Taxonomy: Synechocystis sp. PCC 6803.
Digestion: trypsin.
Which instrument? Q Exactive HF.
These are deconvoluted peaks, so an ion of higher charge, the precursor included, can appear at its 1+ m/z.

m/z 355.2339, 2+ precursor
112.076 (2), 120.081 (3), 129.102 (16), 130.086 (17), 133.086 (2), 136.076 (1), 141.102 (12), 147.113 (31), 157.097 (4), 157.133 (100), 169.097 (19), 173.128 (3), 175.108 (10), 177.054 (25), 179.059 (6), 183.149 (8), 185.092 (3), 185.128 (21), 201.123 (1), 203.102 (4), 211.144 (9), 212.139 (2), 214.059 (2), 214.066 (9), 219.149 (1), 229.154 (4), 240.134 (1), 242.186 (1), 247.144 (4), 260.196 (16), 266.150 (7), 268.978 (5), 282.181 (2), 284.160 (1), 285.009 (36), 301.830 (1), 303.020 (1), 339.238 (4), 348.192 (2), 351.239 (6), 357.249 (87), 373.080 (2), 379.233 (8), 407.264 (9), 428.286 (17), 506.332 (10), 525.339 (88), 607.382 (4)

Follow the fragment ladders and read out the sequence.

From precursor m/z 355.2339 and charge 2+, the neutral mass comes to 708.453 Da.

Start at 19.018 (water plus a proton) and follow the y series from the C-terminus:
y1 147.113: +128.095 = K
y2 260.196: +113.083 = L/I
y3 357.249: +97.053 = P
y4 428.286: +71.037 = A
y5 525.339: +97.053 = P
Subtract the last y ion from the whole peptide (MH+): 184.12 = maybe A + L/I; order not shown

We read the b series from the N-terminus, starting from a proton (1.007):
b2 185.128: +184.121 = maybe A + L/I; order not shown
b3 282.181: +97.053 = P

The steps fix [184.121 Da]PAPLK, where a mass stands for residues that they leave open. Each L may be isoleucine.

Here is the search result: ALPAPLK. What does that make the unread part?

Gap 184.121 -> AL (184.121)
Whole peptide: calculated 708.453 Da, measured 708.453.

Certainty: 0.99
Fragment assignments:
129.102,y1-18
130.086,y1-17
141.102,int PA-28
147.113,y1
157.133,a2
169.097,int PA
183.149,int LP-28
185.128,b2
211.144,int LP
242.186,y2-18
260.196,y2
266.150,int PAP
282.181,b3
339.238,y3-18
357.249,y3
379.233,int LPAP
428.286,y4
525.339,y5